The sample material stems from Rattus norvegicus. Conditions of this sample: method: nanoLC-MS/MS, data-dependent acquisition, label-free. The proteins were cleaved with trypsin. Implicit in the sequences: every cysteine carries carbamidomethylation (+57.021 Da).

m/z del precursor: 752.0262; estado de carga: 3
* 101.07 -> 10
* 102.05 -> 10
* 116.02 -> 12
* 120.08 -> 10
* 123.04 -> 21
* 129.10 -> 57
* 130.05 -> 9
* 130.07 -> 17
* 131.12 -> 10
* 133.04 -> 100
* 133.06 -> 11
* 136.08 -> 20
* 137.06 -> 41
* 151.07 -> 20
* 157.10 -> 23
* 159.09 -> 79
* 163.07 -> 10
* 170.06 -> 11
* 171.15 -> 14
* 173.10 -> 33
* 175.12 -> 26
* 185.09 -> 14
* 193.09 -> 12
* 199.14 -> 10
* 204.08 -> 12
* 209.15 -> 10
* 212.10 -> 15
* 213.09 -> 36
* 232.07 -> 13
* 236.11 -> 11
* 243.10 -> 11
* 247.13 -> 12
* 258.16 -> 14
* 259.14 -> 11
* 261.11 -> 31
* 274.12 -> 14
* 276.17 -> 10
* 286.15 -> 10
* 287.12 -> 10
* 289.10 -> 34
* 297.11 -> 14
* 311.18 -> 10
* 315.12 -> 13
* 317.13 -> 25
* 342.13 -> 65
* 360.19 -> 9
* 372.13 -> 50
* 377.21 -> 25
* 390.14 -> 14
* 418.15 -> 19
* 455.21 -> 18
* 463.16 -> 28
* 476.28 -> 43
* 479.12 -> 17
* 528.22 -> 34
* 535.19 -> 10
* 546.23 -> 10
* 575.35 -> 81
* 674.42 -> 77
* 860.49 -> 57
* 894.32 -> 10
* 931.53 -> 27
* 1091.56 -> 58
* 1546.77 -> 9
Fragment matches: y1 +R 175.12, y2 +T 276.17, y3 +T 377.21, y4 +V 476.28, y5 +V 575.35, y6 +V 674.42, y7 +W 860.49, y8 +A 931.53, y9 +C 1091.56, b1 +(carb)-I 157.10, b2 +C 317.13, b4 +QT 546.23, y2-17 259.14, y3-17 360.19, b4-18 528.22, a1 129.10, internal-VV-28 171.15, internal-PD-28 185.09, internal-VV 199.14, internal-CA-28 204.08, internal-PD 213.09, internal-CA 232.07, internal-WV-28 258.16, internal-IC 274.12, internal-WV 286.15, internal-CQ 289.10, internal-PDE 342.13, internal-CQT-18 372.13, internal-CQT 390.14, internal-PDEI 455.21, imm Q 101.07, imm E 102.05, imm C(cam) 133.04, imm Y 136.08, imm W 159.09
Proposed sequence: (carb)-ICQTYPDEICAWVVVTTR
Reliability: highly likely
Modified residues: carbamylation on the N-terminus | Theoretical neutral mass: 2253.0558 Da | Mass error: +0.4 ppm | Explained intensity: 71% | Bonds covered: 12 of 17 | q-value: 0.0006 | Observed mass: 2253.057 Da